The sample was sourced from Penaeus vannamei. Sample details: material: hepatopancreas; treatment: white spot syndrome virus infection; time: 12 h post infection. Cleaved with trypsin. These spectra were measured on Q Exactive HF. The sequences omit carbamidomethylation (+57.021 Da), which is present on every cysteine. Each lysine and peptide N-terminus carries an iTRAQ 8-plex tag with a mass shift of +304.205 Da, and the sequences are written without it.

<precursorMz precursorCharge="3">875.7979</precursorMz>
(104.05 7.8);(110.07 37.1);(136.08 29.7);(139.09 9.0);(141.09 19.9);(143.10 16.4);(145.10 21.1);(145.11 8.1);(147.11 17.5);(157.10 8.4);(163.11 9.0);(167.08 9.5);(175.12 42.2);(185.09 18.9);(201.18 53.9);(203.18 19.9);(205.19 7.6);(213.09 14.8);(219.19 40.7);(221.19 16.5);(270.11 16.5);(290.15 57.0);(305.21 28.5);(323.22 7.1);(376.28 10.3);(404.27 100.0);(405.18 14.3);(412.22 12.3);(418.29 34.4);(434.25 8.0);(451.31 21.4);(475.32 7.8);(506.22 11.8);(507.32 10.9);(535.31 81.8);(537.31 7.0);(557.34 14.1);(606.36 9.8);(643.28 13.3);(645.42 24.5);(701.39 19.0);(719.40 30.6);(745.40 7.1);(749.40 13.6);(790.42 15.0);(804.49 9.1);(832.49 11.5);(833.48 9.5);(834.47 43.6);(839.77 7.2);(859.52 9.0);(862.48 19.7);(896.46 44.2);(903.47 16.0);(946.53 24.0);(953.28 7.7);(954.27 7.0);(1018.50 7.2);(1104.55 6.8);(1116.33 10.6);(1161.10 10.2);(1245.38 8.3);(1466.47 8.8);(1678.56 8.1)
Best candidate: LGMLDPDEKDSAGMPLTAR [firm]
Modifications: only the fixed ones; Elemental formula: C98[13C]14H189N29[15N]2O36S2; Calculated monoisotopic mass: 2624.3763 Da; Intensity explained: 20%; Bonds covered: 10 of 18; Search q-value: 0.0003; From protein: 1-Cys peroxiredoxin (C7M84_018764, A0A423SGR7); Species: Penaeus vannamei; Precursor neutral mass: 2624.372 Da; Residues whose order the peaks leave open: L4-D5, P6-D7, E8-K9, S11-A12, G13-M14, P15-A18
Annotation:
104.05: imm. M
175.12: y1
418.29: b1
475.32: b2
557.34: y5
606.36: b3
745.40: y7
790.42: y12^2
834.47: b5
896.46: y14^2
903.47: y9
1018.50: y10
1104.55: y18^2